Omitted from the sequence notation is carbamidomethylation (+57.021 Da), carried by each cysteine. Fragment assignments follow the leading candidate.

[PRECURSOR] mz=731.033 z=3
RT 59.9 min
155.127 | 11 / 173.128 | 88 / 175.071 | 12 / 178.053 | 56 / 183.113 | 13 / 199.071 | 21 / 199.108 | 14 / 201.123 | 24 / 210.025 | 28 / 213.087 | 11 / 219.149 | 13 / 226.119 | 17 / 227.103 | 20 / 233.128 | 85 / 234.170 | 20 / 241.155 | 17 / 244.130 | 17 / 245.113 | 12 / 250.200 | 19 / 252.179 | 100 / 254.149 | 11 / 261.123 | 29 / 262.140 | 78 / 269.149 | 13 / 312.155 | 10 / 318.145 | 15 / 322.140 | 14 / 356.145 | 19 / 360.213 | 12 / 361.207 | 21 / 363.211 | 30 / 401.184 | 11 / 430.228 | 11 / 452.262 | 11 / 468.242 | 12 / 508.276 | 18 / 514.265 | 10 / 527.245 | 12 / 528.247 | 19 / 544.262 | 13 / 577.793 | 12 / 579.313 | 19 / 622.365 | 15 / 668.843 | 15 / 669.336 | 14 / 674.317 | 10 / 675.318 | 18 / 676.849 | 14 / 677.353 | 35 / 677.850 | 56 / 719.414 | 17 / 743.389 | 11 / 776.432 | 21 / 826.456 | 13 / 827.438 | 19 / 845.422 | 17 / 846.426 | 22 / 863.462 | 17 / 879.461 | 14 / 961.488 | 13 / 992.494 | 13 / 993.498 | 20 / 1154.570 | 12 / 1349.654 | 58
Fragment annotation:
y1 +K(+8.01)	155.127
y2 +P	252.179
y4 +AE	452.262
y6 +GL	622.365
y7 +P	719.414
y7^2+	360.213
y8 +G	776.432
y9 +S	863.462
y13	1349.654
y13^2+	675.318
y14^2+ +K(+8.01)	743.389
b2 +SS	175.071
y2-H2O	234.170
y3-H2O	363.211
a3	244.130
PYG internal	318.145
YGT internal	322.140
PEE internal	356.145
PGLAE internal	468.242
Plausible peptides:
* SSPYGTLK(+8.01)PEEMSGPGLAEPK(+8.01) - almost certain, 99%
Modified residues: a heavy SILAC label on K8 and a heavy SILAC label on K21; Elemental formula: C83[13C]12H151N19[15N]4O33S; Monoisotopic mass: 2190.0849 Da; Matched intensity: 30%; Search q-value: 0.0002; From protein: Protein PRRC2B (PRRC2B, Q5JSZ5); Position in protein: 1690-1710; Species: Homo sapiens; Neutral mass: 2190.077 Da; Residues whose order the peaks leave open: P3-L7, P9-M12, G16-L17, A18-E19

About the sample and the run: Source organism: Homo sapiens. Sample conditions: strain: HEK293; material: cells; extract: streptavidin pulldown; silac mix: light naive cells vs heavy SBP-tagged eIF4A1-expressing cells. The protein sample was treated with trypsin for digestion. These spectra were measured on Q Exactive.